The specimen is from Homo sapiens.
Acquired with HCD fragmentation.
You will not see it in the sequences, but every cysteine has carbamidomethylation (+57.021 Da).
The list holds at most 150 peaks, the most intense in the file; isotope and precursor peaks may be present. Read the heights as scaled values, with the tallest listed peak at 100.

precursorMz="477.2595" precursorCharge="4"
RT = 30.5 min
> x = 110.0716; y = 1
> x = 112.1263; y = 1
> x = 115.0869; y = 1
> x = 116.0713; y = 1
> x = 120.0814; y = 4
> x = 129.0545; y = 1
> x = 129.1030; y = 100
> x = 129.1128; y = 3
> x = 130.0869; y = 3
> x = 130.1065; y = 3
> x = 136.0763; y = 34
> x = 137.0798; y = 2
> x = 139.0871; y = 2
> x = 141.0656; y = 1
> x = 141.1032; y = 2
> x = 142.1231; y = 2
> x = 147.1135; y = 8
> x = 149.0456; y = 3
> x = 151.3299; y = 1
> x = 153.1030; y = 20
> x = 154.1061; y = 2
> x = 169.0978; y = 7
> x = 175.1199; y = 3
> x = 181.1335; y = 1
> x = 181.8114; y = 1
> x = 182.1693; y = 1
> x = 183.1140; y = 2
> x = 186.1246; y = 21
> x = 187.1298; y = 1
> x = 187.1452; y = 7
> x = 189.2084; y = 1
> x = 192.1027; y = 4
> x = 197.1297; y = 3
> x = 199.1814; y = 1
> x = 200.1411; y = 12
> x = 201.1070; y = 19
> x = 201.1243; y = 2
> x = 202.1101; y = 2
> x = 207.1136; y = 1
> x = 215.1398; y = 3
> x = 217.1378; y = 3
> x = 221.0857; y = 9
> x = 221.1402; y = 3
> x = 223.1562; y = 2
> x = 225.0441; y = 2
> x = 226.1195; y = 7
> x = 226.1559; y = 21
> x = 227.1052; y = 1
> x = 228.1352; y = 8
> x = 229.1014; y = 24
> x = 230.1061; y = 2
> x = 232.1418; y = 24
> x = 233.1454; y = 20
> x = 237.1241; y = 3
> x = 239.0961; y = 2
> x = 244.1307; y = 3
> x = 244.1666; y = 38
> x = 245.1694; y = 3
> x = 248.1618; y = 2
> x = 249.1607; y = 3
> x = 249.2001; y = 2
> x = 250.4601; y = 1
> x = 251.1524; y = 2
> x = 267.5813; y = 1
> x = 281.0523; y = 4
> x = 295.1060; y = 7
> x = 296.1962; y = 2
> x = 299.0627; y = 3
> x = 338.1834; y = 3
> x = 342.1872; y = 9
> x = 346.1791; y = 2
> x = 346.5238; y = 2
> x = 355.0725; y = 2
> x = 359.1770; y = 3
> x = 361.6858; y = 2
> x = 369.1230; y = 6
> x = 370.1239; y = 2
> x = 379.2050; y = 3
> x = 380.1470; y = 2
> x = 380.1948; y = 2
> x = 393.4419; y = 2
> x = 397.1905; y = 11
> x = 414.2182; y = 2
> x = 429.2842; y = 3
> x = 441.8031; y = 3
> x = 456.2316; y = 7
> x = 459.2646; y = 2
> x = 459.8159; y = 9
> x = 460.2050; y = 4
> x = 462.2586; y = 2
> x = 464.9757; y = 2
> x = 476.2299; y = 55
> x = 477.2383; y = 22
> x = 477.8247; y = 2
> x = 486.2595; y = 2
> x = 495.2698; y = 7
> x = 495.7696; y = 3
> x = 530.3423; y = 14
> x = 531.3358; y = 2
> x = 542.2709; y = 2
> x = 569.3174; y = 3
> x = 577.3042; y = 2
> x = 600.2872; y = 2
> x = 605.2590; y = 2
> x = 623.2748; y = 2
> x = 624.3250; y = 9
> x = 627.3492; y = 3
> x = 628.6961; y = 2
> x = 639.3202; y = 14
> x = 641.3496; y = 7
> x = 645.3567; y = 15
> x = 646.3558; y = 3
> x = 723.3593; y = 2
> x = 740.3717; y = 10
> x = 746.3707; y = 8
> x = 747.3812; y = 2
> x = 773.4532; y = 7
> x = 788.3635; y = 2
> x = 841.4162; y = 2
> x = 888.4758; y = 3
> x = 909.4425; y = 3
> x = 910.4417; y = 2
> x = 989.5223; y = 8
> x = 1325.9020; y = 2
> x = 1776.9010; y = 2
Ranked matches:
1. GKPMINLYTDKDTGKPK | 0.99
Mods: none; Monoisotopic mass: 1905.0030 Da; Error: +3.1 ppm; Matched intensity: 44%; Bond coverage: 10 of 16; Source protein: TATA-binding protein-associated factor 2N (TAF15, Q92804); Protein positions: 267-283; Observed mass: 1905.009 Da; Order not shown by the fragments: G1-K2, P3-M4, I5-N6, L7-Y8, D12-T13, G14-K15
Fragment annotation:
m/z 129.1030: y1-H2O
m/z 130.0869: y1-NH3
m/z 130.1065: y1-H2O isotope
m/z 136.0763: Imm-Y
m/z 137.0798: Imm-Y isotope
m/z 147.1135: y1
m/z 169.0978: b2-NH3
m/z 186.1246: b2
m/z 187.1298: b2 isotope
m/z 226.1559: y2-H2O
m/z 244.1666: y2
m/z 245.1694: y2 isotope
m/z 342.1872: internal PMI
m/z 359.1770: internal MIN
m/z 380.1470: internal YTD
m/z 397.1905: b4-NH3
m/z 414.2182: b4
m/z 429.2842: y4
m/z 456.2316: internal PMIN
m/z 460.2050: internal TDKD
m/z 486.2595: y9-H2O++
m/z 495.2698: y9++
m/z 495.7696: y9++ isotope
m/z 569.3174: internal PMINL
m/z 624.3250: b6-NH3
m/z 627.3492: y6-H2O
m/z 641.3496: b6
m/z 645.3567: y6
m/z 646.3558: y6 isotope
m/z 773.4532: y7
m/z 888.4758: y8
m/z 989.5223: y9